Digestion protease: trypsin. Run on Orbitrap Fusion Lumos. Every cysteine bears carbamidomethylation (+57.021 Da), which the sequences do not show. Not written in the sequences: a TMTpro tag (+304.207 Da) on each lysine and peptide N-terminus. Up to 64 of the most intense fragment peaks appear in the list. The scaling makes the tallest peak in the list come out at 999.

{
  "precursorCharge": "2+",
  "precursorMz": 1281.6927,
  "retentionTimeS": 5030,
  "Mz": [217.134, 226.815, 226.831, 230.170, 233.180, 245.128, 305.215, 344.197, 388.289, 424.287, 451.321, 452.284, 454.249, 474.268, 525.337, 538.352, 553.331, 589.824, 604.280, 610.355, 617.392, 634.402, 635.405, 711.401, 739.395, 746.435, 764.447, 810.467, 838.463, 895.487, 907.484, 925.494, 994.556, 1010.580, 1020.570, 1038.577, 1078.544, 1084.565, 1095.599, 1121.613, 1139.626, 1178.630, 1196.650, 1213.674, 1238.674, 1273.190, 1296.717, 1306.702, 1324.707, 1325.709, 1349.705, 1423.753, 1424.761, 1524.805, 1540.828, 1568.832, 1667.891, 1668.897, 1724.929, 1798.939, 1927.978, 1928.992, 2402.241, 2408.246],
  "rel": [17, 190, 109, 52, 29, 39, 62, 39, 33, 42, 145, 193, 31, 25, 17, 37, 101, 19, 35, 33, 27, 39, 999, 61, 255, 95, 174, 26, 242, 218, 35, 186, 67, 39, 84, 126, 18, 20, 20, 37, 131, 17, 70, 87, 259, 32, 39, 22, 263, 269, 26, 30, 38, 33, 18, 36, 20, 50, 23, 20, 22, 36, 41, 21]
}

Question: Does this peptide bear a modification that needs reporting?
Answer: No modification to report.

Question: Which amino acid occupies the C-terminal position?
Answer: K (lysine).

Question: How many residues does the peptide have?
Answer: Peptide length = 18 residues.

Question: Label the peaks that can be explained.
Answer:
mz,ion
217.134,internal PF-CO
245.128,internal PF
305.215,cleaved tag
344.197,internal PFV
424.287,a1
451.321,y1
452.284,b1
525.337,a2
538.352,y2
553.331,b2
604.280,internal PFVME
610.355,b3
617.392,y3-H2O
635.405,y3
711.401,a4
739.395,b4
746.435,y4-H2O
764.447,y4
810.467,a5
838.463,b5
895.487,y5
907.484,b6-H2O
925.494,b6
994.556,y6
1010.580,a7
1020.570,b7-H2O
1038.577,b7
1121.613,b8-H2O
1139.626,b8
1178.630,b9-H2O
1196.650,b9
1238.674,y8
1273.190,prec-NH3++
1296.717,a10
1306.702,b10-H2O
1324.707,b10
1325.709,b10 13C
1349.705,y9-NH3
1423.753,y10
1424.761,y10 13C
1524.805,y11
1540.828,a12
1568.832,b12
1667.891,b13
1724.929,y13
1798.939,b14
1927.978,b15
1928.992,b15 13C

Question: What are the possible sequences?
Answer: FTGEVSLTGQPFVMEPSK (confidence 99%)

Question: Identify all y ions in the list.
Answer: y1, y2, y3, y4, y5, y6, y8, y10, y11 and y13.

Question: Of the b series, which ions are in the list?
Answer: b1, b2, b3, b4, b5, b6, b7, b8, b9, b10, b12, b13, b14 and b15.